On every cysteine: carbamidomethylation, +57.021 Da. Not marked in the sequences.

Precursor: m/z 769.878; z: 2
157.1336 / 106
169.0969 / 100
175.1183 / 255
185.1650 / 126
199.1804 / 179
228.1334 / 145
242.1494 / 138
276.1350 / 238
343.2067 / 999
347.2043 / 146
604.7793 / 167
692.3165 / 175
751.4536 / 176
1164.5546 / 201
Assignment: AGFVELETYADPAR (prob. 0.90)
Mods: none
Elemental formula: C69H103N17O23
Calculated monoisotopic mass: 1537.7413 Da
Cleavages seen: 4 of 13
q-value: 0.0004
Protein match: N-acetyltransferase domain-containing protein (PA1062, Q9I4R2)
Neutral mass: 1537.741 Da
Order taken from the database: A1-F3, E5-D11, P12-A13
Marked peaks:
157.1336 / 106 <?>
169.0969 / 100 <int PA>
175.1183 / 255 <y1>
185.1650 / 126 <?>
199.1804 / 179 <?>
228.1334 / 145 <?>
242.1494 / 138 <?>
276.1350 / 238 <b3>
343.2067 / 999 <y3>
347.2043 / 146 <?>
604.7793 / 167 <?>
692.3165 / 175 <?>
751.4536 / 176 <?>
1164.5546 / 201 <y10>

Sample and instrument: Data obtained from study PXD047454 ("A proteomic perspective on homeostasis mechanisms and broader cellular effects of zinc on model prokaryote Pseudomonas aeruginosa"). The sample material stems from Pseudomonas aeruginosa PAO1. Experimental condition: material: cells; medium: M9 minimal medium; time: 16 h (mid-log phase). For digestion, trypsin was used. Spectrometer: Q Exactive.